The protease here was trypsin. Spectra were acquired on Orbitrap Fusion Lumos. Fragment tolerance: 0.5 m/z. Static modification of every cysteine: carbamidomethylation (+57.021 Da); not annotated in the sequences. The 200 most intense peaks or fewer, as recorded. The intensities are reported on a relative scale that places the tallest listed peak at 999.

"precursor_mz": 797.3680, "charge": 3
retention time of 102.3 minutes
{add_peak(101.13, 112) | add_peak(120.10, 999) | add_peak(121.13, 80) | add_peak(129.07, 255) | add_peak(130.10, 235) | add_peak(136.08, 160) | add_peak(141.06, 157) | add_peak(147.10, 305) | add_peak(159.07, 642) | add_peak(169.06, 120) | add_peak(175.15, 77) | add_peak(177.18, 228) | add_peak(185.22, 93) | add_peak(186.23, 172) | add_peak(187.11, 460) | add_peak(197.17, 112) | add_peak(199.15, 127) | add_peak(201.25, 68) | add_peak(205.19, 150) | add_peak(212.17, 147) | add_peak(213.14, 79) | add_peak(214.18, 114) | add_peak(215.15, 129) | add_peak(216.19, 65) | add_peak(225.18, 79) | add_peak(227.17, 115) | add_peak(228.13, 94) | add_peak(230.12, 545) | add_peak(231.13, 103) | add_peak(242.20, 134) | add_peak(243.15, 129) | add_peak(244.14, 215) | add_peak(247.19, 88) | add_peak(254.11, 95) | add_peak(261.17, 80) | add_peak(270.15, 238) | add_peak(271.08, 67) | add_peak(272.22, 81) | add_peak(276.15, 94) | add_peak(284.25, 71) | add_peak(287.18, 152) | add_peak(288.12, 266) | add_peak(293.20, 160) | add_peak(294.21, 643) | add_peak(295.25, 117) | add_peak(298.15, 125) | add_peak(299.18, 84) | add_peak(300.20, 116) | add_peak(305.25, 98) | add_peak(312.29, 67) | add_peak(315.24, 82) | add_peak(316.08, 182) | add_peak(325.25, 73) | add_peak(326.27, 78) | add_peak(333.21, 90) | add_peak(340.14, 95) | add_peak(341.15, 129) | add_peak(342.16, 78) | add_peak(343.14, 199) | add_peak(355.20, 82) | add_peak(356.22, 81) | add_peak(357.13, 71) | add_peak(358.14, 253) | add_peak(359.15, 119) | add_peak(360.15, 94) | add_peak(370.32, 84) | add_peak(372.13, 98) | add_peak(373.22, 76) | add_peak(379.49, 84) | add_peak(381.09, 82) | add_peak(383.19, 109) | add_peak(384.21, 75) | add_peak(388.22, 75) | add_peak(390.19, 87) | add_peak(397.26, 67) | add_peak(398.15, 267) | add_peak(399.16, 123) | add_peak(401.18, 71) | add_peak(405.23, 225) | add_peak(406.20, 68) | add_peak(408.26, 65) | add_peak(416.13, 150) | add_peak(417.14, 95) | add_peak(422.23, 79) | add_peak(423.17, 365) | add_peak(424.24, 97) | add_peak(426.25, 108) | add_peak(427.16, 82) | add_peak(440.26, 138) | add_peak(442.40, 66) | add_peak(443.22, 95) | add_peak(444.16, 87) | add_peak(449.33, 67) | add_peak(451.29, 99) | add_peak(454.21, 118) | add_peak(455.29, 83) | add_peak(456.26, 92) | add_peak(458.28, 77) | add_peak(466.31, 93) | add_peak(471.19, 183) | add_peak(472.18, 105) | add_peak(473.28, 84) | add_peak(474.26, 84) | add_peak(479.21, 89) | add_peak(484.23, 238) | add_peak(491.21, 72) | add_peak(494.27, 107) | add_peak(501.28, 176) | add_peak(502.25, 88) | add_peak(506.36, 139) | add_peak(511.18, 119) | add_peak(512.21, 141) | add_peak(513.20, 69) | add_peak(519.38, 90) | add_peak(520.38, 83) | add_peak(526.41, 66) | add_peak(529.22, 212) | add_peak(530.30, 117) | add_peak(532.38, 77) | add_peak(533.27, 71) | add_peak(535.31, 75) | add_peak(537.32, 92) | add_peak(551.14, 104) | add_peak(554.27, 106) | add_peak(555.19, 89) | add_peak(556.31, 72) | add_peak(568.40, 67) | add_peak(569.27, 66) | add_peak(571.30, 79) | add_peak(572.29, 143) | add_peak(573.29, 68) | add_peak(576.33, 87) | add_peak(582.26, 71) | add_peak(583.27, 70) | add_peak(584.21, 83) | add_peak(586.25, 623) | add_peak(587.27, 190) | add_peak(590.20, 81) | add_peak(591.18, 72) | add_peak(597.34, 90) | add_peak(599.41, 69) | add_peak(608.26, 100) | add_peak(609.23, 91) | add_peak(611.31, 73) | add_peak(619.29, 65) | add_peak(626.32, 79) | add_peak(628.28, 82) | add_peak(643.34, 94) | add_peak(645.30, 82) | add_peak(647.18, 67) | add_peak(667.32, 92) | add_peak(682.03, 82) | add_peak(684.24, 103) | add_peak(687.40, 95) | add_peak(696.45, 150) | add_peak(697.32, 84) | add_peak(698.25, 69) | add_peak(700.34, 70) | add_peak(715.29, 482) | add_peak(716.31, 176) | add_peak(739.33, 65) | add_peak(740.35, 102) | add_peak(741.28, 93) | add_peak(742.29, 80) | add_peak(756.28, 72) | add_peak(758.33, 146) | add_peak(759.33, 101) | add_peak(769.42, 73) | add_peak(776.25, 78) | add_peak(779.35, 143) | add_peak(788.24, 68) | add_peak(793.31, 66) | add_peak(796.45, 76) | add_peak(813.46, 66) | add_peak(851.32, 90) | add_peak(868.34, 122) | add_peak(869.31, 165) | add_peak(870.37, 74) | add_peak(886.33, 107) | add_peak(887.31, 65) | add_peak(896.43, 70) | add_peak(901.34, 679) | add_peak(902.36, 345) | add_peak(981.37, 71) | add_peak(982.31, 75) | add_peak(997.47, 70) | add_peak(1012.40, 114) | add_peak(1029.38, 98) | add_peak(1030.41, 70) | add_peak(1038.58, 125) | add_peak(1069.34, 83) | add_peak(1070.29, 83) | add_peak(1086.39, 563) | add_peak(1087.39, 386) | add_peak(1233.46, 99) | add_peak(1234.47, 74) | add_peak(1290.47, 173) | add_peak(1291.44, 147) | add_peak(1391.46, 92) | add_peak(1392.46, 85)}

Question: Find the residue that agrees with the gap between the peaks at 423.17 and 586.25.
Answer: The spacing of 163.08 matches tyrosine (Y), whose residue mass is 163.06.

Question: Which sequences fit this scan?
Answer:
#1 GETQINDQLTGFGQWEYEFK | 99%

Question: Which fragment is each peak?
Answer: 120.10 imm F, 129.07 y1-H2O, 136.08 imm Y, 147.10 y1, 159.07 imm W, 169.06 b2-H2O, 187.11 b2, 276.15 y2-H2O, 288.12 b3, 294.21 y2, 398.15 b4-H2O, 416.13 b4, 423.17 y3, 424.24 y3 isotope, 511.18 b5-H2O, 512.21 b5-NH3, 529.22 b5, 586.25 y4, 587.27 y4 isotope, 626.32 b6-NH3, 643.34 b6, 696.45 y11 2+, 715.29 y5, 716.31 y5 isotope, 758.33 b7, 868.34 b8-H2O, 869.31 b8-NH3, 870.37 b8-NH3 isotope, 886.33 b8, 887.31 b8 isotope, 901.34 y6, 902.36 y6 isotope, 1012.40 y7-NH3, 1029.38 y7, 1030.41 y7 isotope, 1086.39 y8, 1087.39 y8 isotope, 1233.46 y9, 1234.47 y9 isotope, 1290.47 y10, 1291.44 y10 isotope